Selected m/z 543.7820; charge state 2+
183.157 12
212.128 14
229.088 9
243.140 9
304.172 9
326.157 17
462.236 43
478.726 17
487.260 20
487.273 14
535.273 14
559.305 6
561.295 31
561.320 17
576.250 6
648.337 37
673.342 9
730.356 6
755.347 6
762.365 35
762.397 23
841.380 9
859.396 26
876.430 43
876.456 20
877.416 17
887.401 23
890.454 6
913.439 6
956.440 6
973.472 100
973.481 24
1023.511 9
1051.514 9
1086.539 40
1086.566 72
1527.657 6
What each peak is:
y2+ +ER: 304.17
y4+ +SA: 462.24
y5+ +V: 561.30
y6+ +S: 648.34
y7+ +N: 762.37
y8+ +N: 876.43
y9+ +P: 973.47
y9++: 487.26
y8-NH3+: 859.40
y9-NH3+: 956.44
y9-NH3++: 478.73
a2+: 183.16
prec-NH3++: 535.27
prec+: 1086.57
Top hit: LPNNSVSAER
ID confidence: near certain, 99%
Mods: none; Formula: C44H75N15O17; Theoretical neutral mass: 1085.5465 Da; Mass error: +2.7 ppm; Cleavages seen: 7 of 9; Residues the ladder does not order: S7-A8, E9-R10

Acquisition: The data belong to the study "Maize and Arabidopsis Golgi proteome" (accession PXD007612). Species in the dataset: Arabidopsis thaliana and Zea mays. Peptides were generated by digestion with trypsin. These spectra were measured on TripleTOF 5600.